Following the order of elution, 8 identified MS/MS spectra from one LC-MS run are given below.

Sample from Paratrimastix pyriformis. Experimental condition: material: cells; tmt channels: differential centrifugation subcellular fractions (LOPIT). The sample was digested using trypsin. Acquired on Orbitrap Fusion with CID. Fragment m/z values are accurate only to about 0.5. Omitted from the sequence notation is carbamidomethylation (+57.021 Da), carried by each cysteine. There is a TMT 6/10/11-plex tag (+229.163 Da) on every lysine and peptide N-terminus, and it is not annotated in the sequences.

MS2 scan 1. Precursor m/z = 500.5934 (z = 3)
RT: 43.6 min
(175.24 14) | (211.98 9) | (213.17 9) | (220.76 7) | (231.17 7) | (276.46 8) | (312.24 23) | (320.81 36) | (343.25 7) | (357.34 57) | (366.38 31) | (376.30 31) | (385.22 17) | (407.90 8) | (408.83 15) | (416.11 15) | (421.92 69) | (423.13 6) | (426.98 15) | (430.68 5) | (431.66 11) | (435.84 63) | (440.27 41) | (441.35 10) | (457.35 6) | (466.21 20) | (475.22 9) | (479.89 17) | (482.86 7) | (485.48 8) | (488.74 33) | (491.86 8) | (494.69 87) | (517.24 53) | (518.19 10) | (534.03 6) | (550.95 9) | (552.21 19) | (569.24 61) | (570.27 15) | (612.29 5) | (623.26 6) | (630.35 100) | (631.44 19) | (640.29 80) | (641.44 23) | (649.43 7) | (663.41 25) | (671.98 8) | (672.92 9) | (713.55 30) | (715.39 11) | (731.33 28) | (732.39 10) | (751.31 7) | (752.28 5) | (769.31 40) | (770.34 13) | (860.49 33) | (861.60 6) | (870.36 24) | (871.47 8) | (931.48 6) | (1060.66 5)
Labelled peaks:
312.24 → y2 +HR
440.27 → y3 +Q
220.76 → y3(2+)
569.24 → y4 +E
640.29 → y5 +A
320.81 → y5(2+)
769.31 → y6 +E
385.22 → y6(2+)
870.36 → y7 +T
435.84 → y7(2+)
416.11 → b2 +GE
517.24 → b3 +T
630.35 → b4 +L
731.33 → b5 +T
366.38 → b5(2+)
860.49 → b6 +E
430.68 → b6(2+)
931.48 → b7 +A
466.21 → b7(2+)
1060.66 → b8 +E
663.41 → b10(2+) +QH
552.21 → y4-NH3
623.26 → y5-NH3
751.31 → y6-H2O
612.29 → b4-H2O
357.34 → b5-H2O(2+)
421.92 → b6-H2O(2+)
457.35 → b7-H2O(2+)
494.69 → parent-H2O(3+)
441.35 → y3 M+1
518.19 → b3 M+1
570.27 → y4 M+1
631.44 → b4 M+1
641.44 → y5 M+1
732.39 → b5 M+1
770.34 → y6 M+1
861.60 → b6 M+1
871.47 → y7 M+1
Plausible peptides:
  GETLTEAEQHR (0.99)
Modified residues: only the fixed ones
Protein match: Eukaryotic translation initiation factor 2A (PAPYR_1097, A0ABQ8UXZ4)
Position in protein: 757-767

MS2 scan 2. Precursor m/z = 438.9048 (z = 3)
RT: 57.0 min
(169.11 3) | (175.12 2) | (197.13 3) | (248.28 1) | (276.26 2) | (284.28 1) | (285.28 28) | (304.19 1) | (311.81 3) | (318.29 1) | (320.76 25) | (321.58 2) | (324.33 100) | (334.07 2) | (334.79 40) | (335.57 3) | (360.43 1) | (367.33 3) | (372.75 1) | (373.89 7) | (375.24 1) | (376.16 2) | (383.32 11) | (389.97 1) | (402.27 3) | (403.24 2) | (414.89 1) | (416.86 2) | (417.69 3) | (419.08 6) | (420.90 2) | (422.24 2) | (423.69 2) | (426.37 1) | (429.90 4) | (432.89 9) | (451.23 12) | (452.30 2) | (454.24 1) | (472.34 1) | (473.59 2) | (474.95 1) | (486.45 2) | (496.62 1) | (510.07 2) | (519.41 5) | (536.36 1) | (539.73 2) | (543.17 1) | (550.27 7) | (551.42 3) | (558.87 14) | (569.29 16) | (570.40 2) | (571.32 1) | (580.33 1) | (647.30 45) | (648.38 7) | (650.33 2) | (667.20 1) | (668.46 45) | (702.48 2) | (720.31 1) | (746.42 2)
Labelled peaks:
175.12 → y1 +R
451.23 → y3 +FE
550.27 → y4 +V
647.30 → y5 +P
324.33 → y5(2+)
373.89 → y6(2+) +V
367.33 → b1 +H
569.29 → b3 +SD
285.28 → b3(2+)
668.46 → b4 +V
334.79 → b4(2+)
383.32 → b5(2+) +P
422.24 → y7-H2O(2+)
423.69 → b6-H2O(2+)
452.30 → y3 M+1
551.42 → y4 M+1
570.40 → b3 M+1
648.38 → y5 M+1
Plausible peptides:
  HSDVPVFER (0.99)
Modified residues: only the fixed ones
Protein match: Nucleolar protein of 40 kDa (PAPYR_7831, A0ABQ8UBZ8)
Position in protein: 457-465

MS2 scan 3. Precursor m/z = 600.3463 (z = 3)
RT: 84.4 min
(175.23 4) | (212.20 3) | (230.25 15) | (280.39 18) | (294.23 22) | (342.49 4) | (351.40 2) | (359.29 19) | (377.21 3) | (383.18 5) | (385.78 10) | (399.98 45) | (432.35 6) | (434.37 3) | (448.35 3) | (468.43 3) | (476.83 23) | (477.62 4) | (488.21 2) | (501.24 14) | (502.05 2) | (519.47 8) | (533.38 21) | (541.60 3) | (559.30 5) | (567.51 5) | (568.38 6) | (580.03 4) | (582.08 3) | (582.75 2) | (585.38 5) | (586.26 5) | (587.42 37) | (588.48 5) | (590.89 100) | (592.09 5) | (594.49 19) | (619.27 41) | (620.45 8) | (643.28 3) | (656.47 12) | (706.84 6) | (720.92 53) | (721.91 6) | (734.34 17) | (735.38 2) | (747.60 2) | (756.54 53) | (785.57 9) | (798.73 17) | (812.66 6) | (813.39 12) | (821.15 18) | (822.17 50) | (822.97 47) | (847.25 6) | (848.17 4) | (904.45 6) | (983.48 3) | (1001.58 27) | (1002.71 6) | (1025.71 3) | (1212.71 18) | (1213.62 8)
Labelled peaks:
175.23 → y1 +R
359.29 → y3 +AL
488.21 → y4 +E
619.27 → y5 +M
734.34 → y6 +D
904.45 → y8 +GI
1001.58 → y9 +P
501.24 → y9(2+)
1212.71 → y11 +PN
587.42 → b1 +K
294.23 → b1(2+)
798.73 → b3 +PN
399.98 → b3(2+)
448.35 → b4(2+) +P
476.83 → b5(2+) +G
533.38 → b6(2+) +I
590.89 → b7(2+) +D
720.92 → b9(2+) +ME
756.54 → b10(2+) +A
813.39 → b11(2+) +L
656.47 → b8(2+) or a2
594.49 → parent-H2O(3+)
588.48 → b1 M+1
620.45 → y5 M+1
735.38 → y6 M+1
1002.71 → y9 M+1
1213.62 → y11 M+1
Plausible peptides:
  KPNPGIDMEALR (0.99)
Modified residues: only the fixed ones
Protein match: 6-deoxyerythronolide-B synthase EryA1 (PAPYR_2110, A0ABQ8UUU9)
Position in protein: 1210-1221

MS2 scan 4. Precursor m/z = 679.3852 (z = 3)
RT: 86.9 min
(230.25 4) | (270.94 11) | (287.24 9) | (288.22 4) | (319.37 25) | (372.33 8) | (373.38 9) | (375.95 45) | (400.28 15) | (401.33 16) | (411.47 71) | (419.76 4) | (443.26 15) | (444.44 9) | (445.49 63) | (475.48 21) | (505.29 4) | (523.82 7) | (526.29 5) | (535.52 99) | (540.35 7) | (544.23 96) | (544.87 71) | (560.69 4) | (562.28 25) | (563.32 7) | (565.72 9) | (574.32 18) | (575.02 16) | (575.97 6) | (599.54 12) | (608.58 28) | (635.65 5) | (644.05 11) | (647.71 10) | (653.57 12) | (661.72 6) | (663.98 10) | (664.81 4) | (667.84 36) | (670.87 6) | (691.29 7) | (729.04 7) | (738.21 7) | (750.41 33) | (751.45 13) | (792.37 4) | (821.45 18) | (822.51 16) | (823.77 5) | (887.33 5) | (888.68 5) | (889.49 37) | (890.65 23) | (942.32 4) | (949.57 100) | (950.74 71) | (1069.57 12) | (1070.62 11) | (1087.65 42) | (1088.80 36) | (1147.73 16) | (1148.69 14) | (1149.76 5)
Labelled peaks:
505.29 → y2 +EK
562.28 → y3 +G
792.37 → y5 +TE
889.49 → y6 +P
445.49 → y6(2+)
1087.65 → y8 +PT
544.23 → y8(2+)
608.58 → y9(2+) +Q
644.05 → y10(2+) +A
443.26 → b3 +VGG
540.35 → b4 +P
319.37 → b5(2+) +P
750.41 → b6 +L
375.95 → b6(2+)
821.45 → b7 +A
411.47 → b7(2+)
949.57 → b8 +Q
475.48 → b8(2+)
523.82 → b9(2+) +P
1147.73 → b10 +T
574.32 → b10(2+)
1069.57 → y8-H2O
599.54 → y9-H2O(2+)
729.04 → b13-H2O(2+)
563.32 → y3 M+1
751.45 → b6 M+1
890.65 → y6 M+1
950.74 → b8 M+1
1088.80 → y8 M+1
1148.69 → b10 M+1
Plausible peptides:
  VGGPPLAQPTPTEGEK (0.99)
Modified residues: only the fixed ones
Protein match: Intraflagellar transport protein (PAPYR_2273, A0ABQ8URT2)
Position in protein: 141-156

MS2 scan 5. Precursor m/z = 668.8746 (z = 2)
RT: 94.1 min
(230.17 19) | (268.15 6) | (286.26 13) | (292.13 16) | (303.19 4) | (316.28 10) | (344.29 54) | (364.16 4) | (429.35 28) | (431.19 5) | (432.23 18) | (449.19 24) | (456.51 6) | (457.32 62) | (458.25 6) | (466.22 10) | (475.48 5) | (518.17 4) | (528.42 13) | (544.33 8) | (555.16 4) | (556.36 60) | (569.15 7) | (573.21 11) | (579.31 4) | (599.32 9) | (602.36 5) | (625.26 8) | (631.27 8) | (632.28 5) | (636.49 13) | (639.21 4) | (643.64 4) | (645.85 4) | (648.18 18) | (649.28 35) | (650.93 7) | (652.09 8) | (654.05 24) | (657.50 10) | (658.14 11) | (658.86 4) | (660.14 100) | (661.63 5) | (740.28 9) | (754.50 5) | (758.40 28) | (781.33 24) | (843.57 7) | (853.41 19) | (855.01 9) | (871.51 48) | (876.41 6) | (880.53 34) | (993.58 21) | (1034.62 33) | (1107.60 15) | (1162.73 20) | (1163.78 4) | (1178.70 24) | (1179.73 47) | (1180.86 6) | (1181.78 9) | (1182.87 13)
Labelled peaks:
303.19 → y2 +QR
466.22 → y3 +Y
579.31 → y4 +L
781.33 → y6 +DS
880.53 → y7 +V
993.58 → y8 +L
344.29 → b1 +N
457.32 → b2 +L
556.36 → b3 +V
758.40 → b5 +DS
871.51 → b6 +L
1034.62 → b7 +Y
1162.73 → b8 +Q
286.26 → y2-NH3
449.19 → y3-NH3
316.28 → a1
429.35 → a2
528.42 → a3
843.57 → a6
660.14 → parent-H2O(2+)
458.25 → b2 M+1
1163.78 → b8 M+1
Plausible peptides:
  NLVDSLYQR (0.99)
Modified residues: only the fixed ones
Protein match: Uncharacterized protein (PAPYR_1820, A0ABQ8US93)
Position in protein: 199-207

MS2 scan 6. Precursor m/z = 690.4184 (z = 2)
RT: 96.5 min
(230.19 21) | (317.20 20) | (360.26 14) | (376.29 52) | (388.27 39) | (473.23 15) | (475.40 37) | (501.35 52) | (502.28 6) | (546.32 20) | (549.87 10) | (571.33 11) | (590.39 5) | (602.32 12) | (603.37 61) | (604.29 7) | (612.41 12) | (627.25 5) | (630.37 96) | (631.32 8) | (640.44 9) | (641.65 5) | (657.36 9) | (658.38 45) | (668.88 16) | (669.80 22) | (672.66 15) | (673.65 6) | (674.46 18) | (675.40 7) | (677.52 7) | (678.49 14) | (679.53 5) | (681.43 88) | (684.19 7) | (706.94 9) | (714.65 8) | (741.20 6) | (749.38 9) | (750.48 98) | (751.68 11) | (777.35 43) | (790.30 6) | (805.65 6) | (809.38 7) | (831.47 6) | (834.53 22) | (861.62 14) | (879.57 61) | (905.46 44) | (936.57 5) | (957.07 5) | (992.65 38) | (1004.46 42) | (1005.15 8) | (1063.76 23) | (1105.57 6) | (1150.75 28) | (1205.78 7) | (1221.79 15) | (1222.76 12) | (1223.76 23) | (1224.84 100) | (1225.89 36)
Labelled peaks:
376.29 → y1 +K
475.40 → y2 +V
546.32 → y3 +A
603.37 → y4 +G
750.48 → y5 +F
879.57 → y6 +E
992.65 → y7 +L
1063.76 → y8 +A
317.20 → b1 +S
388.27 → b2 +A
501.35 → b3 +L
630.37 → b4 +E
777.35 → b5 +F
834.53 → b6 +G
905.46 → b7 +A
1004.46 → b8 +V
612.41 → b4-H2O
360.26 → a2
473.23 → a3
681.43 → parent-H2O(2+)
502.28 → b3 M+1
604.29 → y4 M+1
631.32 → b4 M+1
751.68 → y5 M+1
Plausible peptides:
  SALEFGAVK (0.99)
Modified residues: only the fixed ones
Protein match: Linear gramicidin synthase subunit C (PAPYR_2616, A0ABQ8UQN4)
Position in protein: 4021-4029

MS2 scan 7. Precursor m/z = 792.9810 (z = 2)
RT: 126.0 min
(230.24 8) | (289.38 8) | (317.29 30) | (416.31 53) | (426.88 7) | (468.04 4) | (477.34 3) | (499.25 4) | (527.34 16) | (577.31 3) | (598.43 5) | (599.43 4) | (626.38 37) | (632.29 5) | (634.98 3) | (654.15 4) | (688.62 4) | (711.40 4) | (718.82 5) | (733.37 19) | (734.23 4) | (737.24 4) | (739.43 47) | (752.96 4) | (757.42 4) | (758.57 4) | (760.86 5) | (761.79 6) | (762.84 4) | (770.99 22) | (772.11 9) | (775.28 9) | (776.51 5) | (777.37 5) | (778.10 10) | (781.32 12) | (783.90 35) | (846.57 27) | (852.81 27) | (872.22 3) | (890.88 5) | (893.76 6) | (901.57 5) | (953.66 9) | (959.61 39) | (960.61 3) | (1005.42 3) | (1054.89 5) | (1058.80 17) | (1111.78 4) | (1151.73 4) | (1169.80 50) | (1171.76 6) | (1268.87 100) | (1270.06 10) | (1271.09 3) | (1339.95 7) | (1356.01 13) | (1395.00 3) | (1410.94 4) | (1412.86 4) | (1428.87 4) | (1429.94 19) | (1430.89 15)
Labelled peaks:
416.31 → y4
632.29 → y6 +TD
733.37 → y7 +T
846.57 → y8 +I
959.61 → y9 +L
1058.80 → y10 +V
1171.76 → y11 +L
1268.87 → y12 +P
634.98 → y12(2+)
527.34 → b3 +SPL
626.38 → b4 +V
739.43 → b5 +L
852.81 → b6 +I
953.66 → b7 +T
1054.89 → b8 +T
1169.80 → b9 +D
1339.95 → b11 +VA
1410.94 → b12 +A
1151.73 → b9-H2O
289.38 → a1
598.43 → a4
317.29 → y3 or b1
783.90 → parent-H2O(2+)
734.23 → y7 M+1
960.61 → y9 M+1
1270.06 → y12 M+1
Plausible peptides:
  SPLVLITTDVAAR (0.99)
Modified residues: only the fixed ones
Protein match: ATP-dependent RNA helicase (PAPYR_9667, A0ABQ8UEX4)
Position in protein: 360-372

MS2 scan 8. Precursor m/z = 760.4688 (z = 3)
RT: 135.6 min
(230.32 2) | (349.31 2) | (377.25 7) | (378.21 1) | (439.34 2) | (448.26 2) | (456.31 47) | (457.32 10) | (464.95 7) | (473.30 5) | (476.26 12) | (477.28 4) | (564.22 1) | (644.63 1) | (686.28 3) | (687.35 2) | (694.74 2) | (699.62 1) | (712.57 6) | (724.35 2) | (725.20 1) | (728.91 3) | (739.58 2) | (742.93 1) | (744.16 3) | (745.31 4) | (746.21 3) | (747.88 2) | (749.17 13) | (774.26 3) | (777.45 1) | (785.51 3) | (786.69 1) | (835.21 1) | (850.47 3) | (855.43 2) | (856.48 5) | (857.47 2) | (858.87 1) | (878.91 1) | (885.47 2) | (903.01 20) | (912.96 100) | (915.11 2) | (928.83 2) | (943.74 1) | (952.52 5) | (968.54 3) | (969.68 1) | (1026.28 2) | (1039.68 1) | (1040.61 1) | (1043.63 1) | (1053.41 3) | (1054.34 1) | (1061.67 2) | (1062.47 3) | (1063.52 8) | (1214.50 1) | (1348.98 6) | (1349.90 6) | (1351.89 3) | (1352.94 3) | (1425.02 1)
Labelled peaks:
456.31 → y4
464.95 → y6(2+) +KD
712.57 → y11(2+)
903.01 → y15(2+)
377.25 → b1 +F
476.26 → b2 +V
686.28 → b4 +PL
785.51 → b5 +V
856.48 → b6 +A
1351.89 → b11
912.96 → b13(2+) +KD
1053.41 → b16(2+) +PAL
439.34 → y4-NH3
349.31 → a1
378.21 → b1 M+1
457.32 → y4 M+1
477.28 → b2 M+1
786.69 → b5 M+1
857.47 → b6 M+1
Plausible peptides:
  FVPLVAPLAVDKDPALR (0.99)
Modified residues: only the fixed ones
Protein match: Myotubularin-related protein 2 (PAPYR_3456, A0ABQ8UMM0)
Position in protein: 2615-2631